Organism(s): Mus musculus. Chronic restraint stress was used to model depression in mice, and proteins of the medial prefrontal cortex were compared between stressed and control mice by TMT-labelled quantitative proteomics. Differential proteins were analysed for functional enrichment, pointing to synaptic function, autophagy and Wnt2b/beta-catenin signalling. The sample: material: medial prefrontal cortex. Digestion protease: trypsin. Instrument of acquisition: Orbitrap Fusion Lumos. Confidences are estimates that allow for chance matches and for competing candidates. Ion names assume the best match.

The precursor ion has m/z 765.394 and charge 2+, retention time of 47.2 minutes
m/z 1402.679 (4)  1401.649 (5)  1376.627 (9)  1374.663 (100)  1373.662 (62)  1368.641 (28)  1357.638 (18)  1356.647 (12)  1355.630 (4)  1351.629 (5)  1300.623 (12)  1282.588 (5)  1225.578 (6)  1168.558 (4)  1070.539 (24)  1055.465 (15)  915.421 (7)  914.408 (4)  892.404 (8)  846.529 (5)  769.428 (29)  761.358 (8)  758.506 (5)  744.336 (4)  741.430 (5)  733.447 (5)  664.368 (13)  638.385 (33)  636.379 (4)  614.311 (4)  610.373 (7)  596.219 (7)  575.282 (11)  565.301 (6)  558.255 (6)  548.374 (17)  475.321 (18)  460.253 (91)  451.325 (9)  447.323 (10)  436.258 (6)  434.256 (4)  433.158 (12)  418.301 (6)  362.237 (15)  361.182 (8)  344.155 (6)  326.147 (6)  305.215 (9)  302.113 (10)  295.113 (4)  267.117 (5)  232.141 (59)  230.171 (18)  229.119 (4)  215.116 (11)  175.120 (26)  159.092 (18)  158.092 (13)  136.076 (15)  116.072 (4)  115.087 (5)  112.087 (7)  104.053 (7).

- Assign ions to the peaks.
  {"y1+ +R": 175.120, "y2+ +G": 232.141, "y3+ +E": 361.182, "y4+ +V": 460.253, "y5+ +D": 575.282, "y6+ +W": 761.358, "y7+ +M": 892.404, "y8+ +Y": 1055.465, "y9+ +I": 1168.558, "b1+ +[TMTpro]-G": 362.237, "b2+ +I": 475.321, "b3+ +Y": 638.385, "b4+ +M": 769.428, "b6+ +WD": 1070.539, "y1-NH3+": 158.092, "y2-NH3+": 215.116, "y3-NH3+": 344.155, "y5-NH3+": 558.255, "y6-NH3+": 744.336, "a2+": 447.323, "a4+": 741.430, "int(VE)": 229.119, "int(YM-CO)": 267.117, "int(YM)": 295.113, "int(WD)": 302.113, "int(MWD)": 433.158, "int(YMWD)": 596.219, "imm(M)": 104.053, "imm(R-NH3)": 112.087, "imm(Y)": 136.076, "imm(W)": 159.092, "whole tag": 305.215}

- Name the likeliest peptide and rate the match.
  [TMTpro]-GIYMWDVEGR
Est. probability: 0.99

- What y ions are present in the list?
  y1, y2, y3, y4, y5, y6, y7, y8 and y9.